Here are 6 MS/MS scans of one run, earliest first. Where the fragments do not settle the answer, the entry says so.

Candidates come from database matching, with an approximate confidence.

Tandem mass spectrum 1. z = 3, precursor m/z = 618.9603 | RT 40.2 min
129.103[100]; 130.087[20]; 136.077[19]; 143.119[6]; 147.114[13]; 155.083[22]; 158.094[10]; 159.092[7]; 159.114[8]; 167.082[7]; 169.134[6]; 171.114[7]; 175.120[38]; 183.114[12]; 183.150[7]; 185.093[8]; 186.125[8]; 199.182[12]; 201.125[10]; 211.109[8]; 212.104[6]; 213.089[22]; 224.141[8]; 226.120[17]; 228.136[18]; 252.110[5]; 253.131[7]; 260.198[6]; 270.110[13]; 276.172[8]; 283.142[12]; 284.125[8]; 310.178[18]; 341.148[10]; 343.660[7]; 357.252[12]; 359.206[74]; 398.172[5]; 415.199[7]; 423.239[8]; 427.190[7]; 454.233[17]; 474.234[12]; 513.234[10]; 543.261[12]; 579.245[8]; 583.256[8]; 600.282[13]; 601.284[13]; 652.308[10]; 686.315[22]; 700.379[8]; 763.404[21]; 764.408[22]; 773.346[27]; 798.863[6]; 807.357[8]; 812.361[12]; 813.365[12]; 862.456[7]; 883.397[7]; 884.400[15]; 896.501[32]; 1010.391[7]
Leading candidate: (fo)-SGKYDLDFKSPDDPSR
Assignment confidence: likely
Alternative assignments: S(fo)GKYDLDFKSPDDPSR [unlikely]
Annotation (top candidate):
129.103[100] "n/a"; 130.087[20] "n/a"; 136.077[19] "imm. Y"; 143.119[6] "n/a"; 147.114[13] "n/a"; 155.083[22] "n/a"; 158.094[10] "y1-NH3"; 159.092[7] "n/a"; 159.114[8] "n/a"; 167.082[7] "n/a"; 169.134[6] "n/a"; 171.114[7] "n/a"; 175.120[38] "y1"; 183.114[12] "n/a"; 183.150[7] "n/a"; 185.093[8] "n/a"; 186.125[8] "n/a"; 199.182[12] "n/a"; 201.125[10] "n/a"; 211.109[8] "n/a"; 212.104[6] "n/a"; 213.089[22] "n/a"; 224.141[8] "n/a"; 226.120[17] "n/a"; 228.136[18] "n/a"; 252.110[5] "n/a"; 253.131[7] "n/a"; 260.198[6] "n/a"; 270.110[13] "n/a"; 276.172[8] "n/a"; 283.142[12] "b3-H2O"; 284.125[8] "b3-NH3"; 310.178[18] "n/a"; 341.148[10] "n/a"; 343.660[7] "y6^2"; 357.252[12] "n/a"; 359.206[74] "y3"; 398.172[5] "n/a"; 415.199[7] "n/a"; 423.239[8] "n/a"; 427.190[7] "n/a"; 454.233[17] "n/a"; 474.234[12] "y4"; 513.234[10] "n/a"; 543.261[12] "n/a"; 579.245[8] "b5"; 583.256[8] "n/a"; 600.282[13] "n/a"; 601.284[13] "n/a"; 652.308[10] "n/a"; 686.315[22] "y6"; 700.379[8] "n/a"; 763.404[21] "n/a"; 764.408[22] "n/a"; 773.346[27] "y7"; 798.863[6] "n/a"; 807.357[8] "b7"; 812.361[12] "n/a"; 813.365[12] "n/a"; 862.456[7] "n/a"; 883.397[7] "n/a"; 884.400[15] "n/a"; 896.501[32] "n/a"; 1010.391[7] "n/a"

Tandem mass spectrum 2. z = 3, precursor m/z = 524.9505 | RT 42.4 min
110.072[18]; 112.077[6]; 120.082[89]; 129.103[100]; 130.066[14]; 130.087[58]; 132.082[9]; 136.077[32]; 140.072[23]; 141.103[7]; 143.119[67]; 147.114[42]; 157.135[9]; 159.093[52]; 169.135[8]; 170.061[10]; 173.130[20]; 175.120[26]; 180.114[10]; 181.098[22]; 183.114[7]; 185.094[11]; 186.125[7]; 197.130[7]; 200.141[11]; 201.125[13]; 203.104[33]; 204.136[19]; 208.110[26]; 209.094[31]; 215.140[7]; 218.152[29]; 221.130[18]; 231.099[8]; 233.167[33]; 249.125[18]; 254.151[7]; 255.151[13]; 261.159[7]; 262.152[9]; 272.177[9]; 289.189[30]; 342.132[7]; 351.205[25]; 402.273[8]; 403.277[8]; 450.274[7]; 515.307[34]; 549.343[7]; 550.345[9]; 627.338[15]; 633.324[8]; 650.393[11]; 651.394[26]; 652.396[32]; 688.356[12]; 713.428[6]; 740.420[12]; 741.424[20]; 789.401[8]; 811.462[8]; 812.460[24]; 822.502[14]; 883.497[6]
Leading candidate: TEWLDGKH(cam)VVFGK
Assignment confidence: possible
Alternative assignments: TEWLDGK(cam)HVVFGK [unlikely]; TEWLD(cam)GKHVVFGK [unlikely]
Annotation (top candidate):
110.072[18] "imm. H"; 112.077[6] "n/a"; 120.082[89] "imm. F"; 129.103[100] "y1-H2O"; 130.066[14] "n/a"; 130.087[58] "y1-NH3"; 132.082[9] "n/a"; 136.077[32] "n/a"; 140.072[23] "n/a"; 141.103[7] "n/a"; 143.119[67] "n/a"; 147.114[42] "y1"; 157.135[9] "n/a"; 159.093[52] "imm. W"; 169.135[8] "n/a"; 170.061[10] "n/a"; 173.130[20] "n/a"; 175.120[26] "n/a"; 180.114[10] "n/a"; 181.098[22] "n/a"; 183.114[7] "n/a"; 185.094[11] "n/a"; 186.125[7] "y2-H2O"; 197.130[7] "n/a"; 200.141[11] "n/a"; 201.125[13] "n/a"; 203.104[33] "a2"; 204.136[19] "y2"; 208.110[26] "n/a"; 209.094[31] "n/a"; 215.140[7] "n/a"; 218.152[29] "n/a"; 221.130[18] "n/a"; 231.099[8] "b2"; 233.167[33] "n/a"; 249.125[18] "n/a"; 254.151[7] "n/a"; 255.151[13] "n/a"; 261.159[7] "n/a"; 262.152[9] "n/a"; 272.177[9] "n/a"; 289.189[30] "n/a"; 342.132[7] "n/a"; 351.205[25] "y3"; 402.273[8] "n/a"; 403.277[8] "n/a"; 450.274[7] "y4"; 515.307[34] "n/a"; 549.343[7] "y5"; 550.345[9] "n/a"; 627.338[15] "n/a"; 633.324[8] "n/a"; 650.393[11] "n/a"; 651.394[26] "n/a"; 652.396[32] "n/a"; 688.356[12] "n/a"; 713.428[6] "n/a"; 740.420[12] "n/a"; 741.424[20] "n/a"; 789.401[8] "n/a"; 811.462[8] "n/a"; 812.460[24] "n/a"; 822.502[14] "n/a"; 883.497[6] "n/a"

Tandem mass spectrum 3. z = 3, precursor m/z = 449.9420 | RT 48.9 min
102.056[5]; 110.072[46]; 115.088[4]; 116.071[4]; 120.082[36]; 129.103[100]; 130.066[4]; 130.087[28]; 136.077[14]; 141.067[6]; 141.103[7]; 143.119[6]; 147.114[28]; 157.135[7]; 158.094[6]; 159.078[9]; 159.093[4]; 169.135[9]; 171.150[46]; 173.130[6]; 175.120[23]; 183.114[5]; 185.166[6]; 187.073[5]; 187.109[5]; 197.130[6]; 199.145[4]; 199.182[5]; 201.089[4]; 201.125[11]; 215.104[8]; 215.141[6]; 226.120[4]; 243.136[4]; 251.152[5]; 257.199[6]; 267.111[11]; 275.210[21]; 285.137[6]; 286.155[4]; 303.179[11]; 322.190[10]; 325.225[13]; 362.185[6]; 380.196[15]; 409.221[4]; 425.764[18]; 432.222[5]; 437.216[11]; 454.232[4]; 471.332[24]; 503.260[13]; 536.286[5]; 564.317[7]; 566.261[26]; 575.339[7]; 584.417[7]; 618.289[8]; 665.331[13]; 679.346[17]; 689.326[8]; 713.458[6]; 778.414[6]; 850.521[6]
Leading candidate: VVDALHEIPVKK
Assignment confidence: confident
Annotation:
102.056[5] "imm. E"; 110.072[46] "imm. H"; 115.088[4] "n/a"; 116.071[4] "n/a"; 120.082[36] "n/a"; 129.103[100] "y1-H2O"; 130.066[4] "n/a"; 130.087[28] "y1-NH3"; 136.077[14] "n/a"; 141.067[6] "n/a"; 141.103[7] "n/a"; 143.119[6] "n/a"; 147.114[28] "y1"; 157.135[7] "n/a"; 158.094[6] "n/a"; 159.078[9] "n/a"; 159.093[4] "n/a"; 169.135[9] "n/a"; 171.150[46] "a2"; 173.130[6] "n/a"; 175.120[23] "n/a"; 183.114[5] "n/a"; 185.166[6] "n/a"; 187.073[5] "n/a"; 187.109[5] "n/a"; 197.130[6] "n/a"; 199.145[4] "b2"; 199.182[5] "n/a"; 201.089[4] "n/a"; 201.125[11] "n/a"; 215.104[8] "n/a"; 215.141[6] "n/a"; 226.120[4] "n/a"; 243.136[4] "n/a"; 251.152[5] "n/a"; 257.199[6] "y2-H2O"; 267.111[11] "n/a"; 275.210[21] "y2"; 285.137[6] "n/a"; 286.155[4] "n/a"; 303.179[11] "n/a"; 322.190[10] "int. ALH"; 325.225[13] "int. PVK"; 362.185[6] "int. LHE-H2O"; 380.196[15] "int. LHE"; 409.221[4] "n/a"; 425.764[18] "y7^2"; 432.222[5] "n/a"; 437.216[11] "int. DALH"; 454.232[4] "n/a"; 471.332[24] "y4"; 503.260[13] "n/a"; 536.286[5] "n/a"; 564.317[7] "n/a"; 566.261[26] "n/a"; 575.339[7] "y10^2"; 584.417[7] "y5"; 618.289[8] "n/a"; 665.331[13] "n/a"; 679.346[17] "n/a"; 689.326[8] "n/a"; 713.458[6] "y6"; 778.414[6] "n/a"; 850.521[6] "y7"

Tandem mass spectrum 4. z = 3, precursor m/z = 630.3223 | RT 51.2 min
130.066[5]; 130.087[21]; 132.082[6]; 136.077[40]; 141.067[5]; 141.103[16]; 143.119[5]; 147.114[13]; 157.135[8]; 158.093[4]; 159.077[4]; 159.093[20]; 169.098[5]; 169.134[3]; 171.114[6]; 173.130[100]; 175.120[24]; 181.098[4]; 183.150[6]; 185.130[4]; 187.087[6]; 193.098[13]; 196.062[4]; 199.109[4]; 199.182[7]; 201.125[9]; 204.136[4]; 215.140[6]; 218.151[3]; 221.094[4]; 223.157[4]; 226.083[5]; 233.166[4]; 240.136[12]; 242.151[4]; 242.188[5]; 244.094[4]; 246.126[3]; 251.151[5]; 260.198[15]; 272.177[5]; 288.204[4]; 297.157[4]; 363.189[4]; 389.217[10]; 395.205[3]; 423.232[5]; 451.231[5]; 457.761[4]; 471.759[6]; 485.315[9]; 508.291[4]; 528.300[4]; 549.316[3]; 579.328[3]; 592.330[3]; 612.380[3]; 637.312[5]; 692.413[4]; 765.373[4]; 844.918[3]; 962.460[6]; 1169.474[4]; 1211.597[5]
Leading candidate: SIYGEKFEDE(cam)NFILK
Assignment confidence: unlikely
Alternative assignments: SIYGEKFED(cam)ENFILK [unlikely]; SIYGEKFE(cam)DENFILK [unlikely]
Annotation (top candidate):
130.066[5] "n/a"; 130.087[21] "y1-NH3"; 132.082[6] "n/a"; 136.077[40] "imm. Y"; 141.067[5] "n/a"; 141.103[16] "n/a"; 143.119[5] "n/a"; 147.114[13] "y1"; 157.135[8] "n/a"; 158.093[4] "n/a"; 159.077[4] "n/a"; 159.093[20] "n/a"; 169.098[5] "n/a"; 169.134[3] "n/a"; 171.114[6] "n/a"; 173.130[100] "a2"; 175.120[24] "n/a"; 181.098[4] "n/a"; 183.150[6] "n/a"; 185.130[4] "n/a"; 187.087[6] "n/a"; 193.098[13] "n/a"; 196.062[4] "n/a"; 199.109[4] "n/a"; 199.182[7] "n/a"; 201.125[9] "b2"; 204.136[4] "n/a"; 215.140[6] "n/a"; 218.151[3] "n/a"; 221.094[4] "n/a"; 223.157[4] "n/a"; 226.083[5] "n/a"; 233.166[4] "n/a"; 240.136[12] "n/a"; 242.151[4] "n/a"; 242.188[5] "y2-H2O"; 244.094[4] "n/a"; 246.126[3] "n/a"; 251.151[5] "n/a"; 260.198[15] "y2"; 272.177[5] "n/a"; 288.204[4] "n/a"; 297.157[4] "n/a"; 363.189[4] "n/a"; 389.217[10] "n/a"; 395.205[3] "n/a"; 423.232[5] "n/a"; 451.231[5] "n/a"; 457.761[4] "n/a"; 471.759[6] "n/a"; 485.315[9] "n/a"; 508.291[4] "n/a"; 528.300[4] "n/a"; 549.316[3] "n/a"; 579.328[3] "n/a"; 592.330[3] "n/a"; 612.380[3] "n/a"; 637.312[5] "n/a"; 692.413[4] "n/a"; 765.373[4] "n/a"; 844.918[3] "y13^2"; 962.460[6] "n/a"; 1169.474[4] "n/a"; 1211.597[5] "y9"

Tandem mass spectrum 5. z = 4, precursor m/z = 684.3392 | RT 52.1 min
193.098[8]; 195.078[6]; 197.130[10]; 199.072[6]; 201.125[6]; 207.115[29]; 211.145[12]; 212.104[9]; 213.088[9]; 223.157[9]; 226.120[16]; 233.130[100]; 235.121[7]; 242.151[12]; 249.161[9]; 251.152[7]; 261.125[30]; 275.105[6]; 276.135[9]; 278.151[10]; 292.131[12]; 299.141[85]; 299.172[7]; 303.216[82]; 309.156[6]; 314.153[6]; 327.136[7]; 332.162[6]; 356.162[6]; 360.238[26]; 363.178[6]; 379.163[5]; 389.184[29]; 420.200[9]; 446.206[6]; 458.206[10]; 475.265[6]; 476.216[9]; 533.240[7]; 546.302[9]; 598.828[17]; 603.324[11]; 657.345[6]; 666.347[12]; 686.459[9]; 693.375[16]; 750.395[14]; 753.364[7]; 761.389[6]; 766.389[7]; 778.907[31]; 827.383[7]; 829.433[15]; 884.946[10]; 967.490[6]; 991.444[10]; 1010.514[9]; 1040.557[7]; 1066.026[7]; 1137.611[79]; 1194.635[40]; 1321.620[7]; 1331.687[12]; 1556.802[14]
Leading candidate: YYPYQSFQTPQH(cam)PSFLFQDKR
Assignment confidence: possible
Alternative assignments: YYPYQSFQTPQHPSFLFQD(cam)KR [unlikely]; YYPYQSFQTPQHPSFLFQDK(cam)R [unlikely]
Annotation (top candidate):
193.098[8] "n/a"; 195.078[6] "n/a"; 197.130[10] "n/a"; 199.072[6] "n/a"; 201.125[6] "n/a"; 207.115[29] "n/a"; 211.145[12] "n/a"; 212.104[9] "n/a"; 213.088[9] "n/a"; 223.157[9] "n/a"; 226.120[16] "n/a"; 233.130[100] "n/a"; 235.121[7] "n/a"; 242.151[12] "n/a"; 249.161[9] "n/a"; 251.152[7] "n/a"; 261.125[30] "n/a"; 275.105[6] "n/a"; 276.135[9] "n/a"; 278.151[10] "n/a"; 292.131[12] "n/a"; 299.141[85] "a2"; 299.172[7] "n/a"; 303.216[82] "y2"; 309.156[6] "n/a"; 314.153[6] "int. PSF-H2O"; 327.136[7] "b2"; 332.162[6] "int. PSF"; 356.162[6] "n/a"; 360.238[26] "n/a"; 363.178[6] "n/a"; 379.163[5] "int. YQS"; 389.184[29] "int. PYQ"; 420.200[9] "int. PQH(cam)"; 446.206[6] "n/a"; 458.206[10] "n/a"; 475.265[6] "n/a"; 476.216[9] "int. PYQS"; 533.240[7] "n/a"; 546.302[9] "y4"; 598.828[17] "n/a"; 603.324[11] "n/a"; 657.345[6] "y10-H2O^2"; 666.347[12] "y10^2"; 686.459[9] "n/a"; 693.375[16] "y5"; 750.395[14] "n/a"; 753.364[7] "n/a"; 761.389[6] "n/a"; 766.389[7] "n/a"; 778.907[31] "y12^2"; 827.383[7] "n/a"; 829.433[15] "y13^2"; 884.946[10] "y14-NH3^2"; 967.490[6] "n/a"; 991.444[10] "n/a"; 1010.514[9] "y16^2"; 1040.557[7] "y8"; 1066.026[7] "y17-NH3^2"; 1137.611[79] "y9"; 1194.635[40] "n/a"; 1321.620[7] "n/a"; 1331.687[12] "y10"; 1556.802[14] "y12"

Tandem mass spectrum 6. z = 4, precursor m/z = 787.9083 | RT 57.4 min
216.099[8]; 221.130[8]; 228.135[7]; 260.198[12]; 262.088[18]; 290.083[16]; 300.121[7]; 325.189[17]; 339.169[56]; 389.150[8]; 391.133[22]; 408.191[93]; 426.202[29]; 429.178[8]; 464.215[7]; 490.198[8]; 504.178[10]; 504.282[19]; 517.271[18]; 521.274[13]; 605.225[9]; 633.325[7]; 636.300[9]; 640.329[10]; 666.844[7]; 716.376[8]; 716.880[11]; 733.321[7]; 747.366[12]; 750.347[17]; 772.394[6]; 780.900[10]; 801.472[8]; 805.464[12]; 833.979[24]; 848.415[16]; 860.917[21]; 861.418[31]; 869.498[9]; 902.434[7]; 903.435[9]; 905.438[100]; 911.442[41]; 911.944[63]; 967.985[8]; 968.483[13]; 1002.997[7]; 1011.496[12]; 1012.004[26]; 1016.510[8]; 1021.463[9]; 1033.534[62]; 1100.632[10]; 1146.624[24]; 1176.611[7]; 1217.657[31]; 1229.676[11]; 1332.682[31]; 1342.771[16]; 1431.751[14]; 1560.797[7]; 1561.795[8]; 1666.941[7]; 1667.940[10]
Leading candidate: YGKDATNVGDEGGFAPNILENK(cam)EGLELLK
Assignment confidence: unlikely
Annotation:
216.099[8] "n/a"; 221.130[8] "n/a"; 228.135[7] "n/a"; 260.198[12] "y2"; 262.088[18] "n/a"; 290.083[16] "n/a"; 300.121[7] "n/a"; 325.189[17] "n/a"; 339.169[56] "n/a"; 389.150[8] "n/a"; 391.133[22] "n/a"; 408.191[93] "n/a"; 426.202[29] "n/a"; 429.178[8] "n/a"; 464.215[7] "b4"; 490.198[8] "n/a"; 504.178[10] "n/a"; 504.282[19] "n/a"; 517.271[18] "n/a"; 521.274[13] "n/a"; 605.225[9] "n/a"; 633.325[7] "n/a"; 636.300[9] "b6"; 640.329[10] "n/a"; 666.844[7] "n/a"; 716.376[8] "n/a"; 716.880[11] "n/a"; 733.321[7] "b7-NH3"; 747.366[12] "n/a"; 750.347[17] "b7"; 772.394[6] "n/a"; 780.900[10] "n/a"; 801.472[8] "y7"; 805.464[12] "n/a"; 833.979[24] "y14^2"; 848.415[16] "n/a"; 860.917[21] "n/a"; 861.418[31] "n/a"; 869.498[9] "y15^2"; 902.434[7] "n/a"; 903.435[9] "n/a"; 905.438[100] "n/a"; 911.442[41] "n/a"; 911.944[63] "n/a"; 967.985[8] "n/a"; 968.483[13] "n/a"; 1002.997[7] "n/a"; 1011.496[12] "n/a"; 1012.004[26] "n/a"; 1016.510[8] "n/a"; 1021.463[9] "b10"; 1033.534[62] "n/a"; 1100.632[10] "y9"; 1146.624[24] "n/a"; 1176.611[7] "n/a"; 1217.657[31] "n/a"; 1229.676[11] "y10"; 1332.682[31] "n/a"; 1342.771[16] "y11"; 1431.751[14] "n/a"; 1560.797[7] "n/a"; 1561.795[8] "n/a"; 1666.941[7] "y14"; 1667.940[10] "y14+i"

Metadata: The material is from Homo sapiens. Recorded for this sample: strain: MDA-MB-231; material: conditioned medium (secretome); health: breast cancer; time: 48 h conditioning. Cleavage enzyme: trypsin. Data were collected on Q Exactive HF.